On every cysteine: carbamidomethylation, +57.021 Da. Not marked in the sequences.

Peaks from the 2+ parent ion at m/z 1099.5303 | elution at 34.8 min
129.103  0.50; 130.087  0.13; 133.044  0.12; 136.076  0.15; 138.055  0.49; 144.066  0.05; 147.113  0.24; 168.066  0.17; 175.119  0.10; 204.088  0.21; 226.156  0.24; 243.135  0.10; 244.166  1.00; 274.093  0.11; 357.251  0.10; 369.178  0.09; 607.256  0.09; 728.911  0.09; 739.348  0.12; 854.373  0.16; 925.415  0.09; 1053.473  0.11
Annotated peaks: {"129.103": "y1-H2O", "130.087": "y1-NH3", "133.044": "immonium C(cam)", "136.076": "immonium Y", "147.113": "y1", "226.156": "y2-H2O", "243.135": "int IE", "244.166": "y2", "357.251": "y3", "607.256": "b10++", "739.348": "b6", "854.373": "b7", "925.415": "b8", "1053.473": "b9"}
Putative peptide: KCSYTVDAQCIDGTIEIPK
Assignment confidence: 0.90
Molecular formula: C93H152N24O33S2
Calculated mass: 2197.0395 Da
Mass error: +3.0 ppm
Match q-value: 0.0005
Protein match: Beta-2-glycoprotein 1 (APOH, F6Z041)
Protein's organism: Equus caballus
Measured neutral mass: 2197.046 Da
Order not fixed by the main ion series: K1-V6, I11-E16

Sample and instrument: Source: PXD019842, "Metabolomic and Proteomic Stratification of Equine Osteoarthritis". Sampled organism(s): Equus caballus. Synovial fluid from horses with varying osteoarthritis severity was analysed by label-free proteomics, both native and after ProteoMiner depletion. The study aims to find protein markers that stratify osteoarthritis severity. The digest was prepared with trypsin. Note that the instrument was Q Exactive.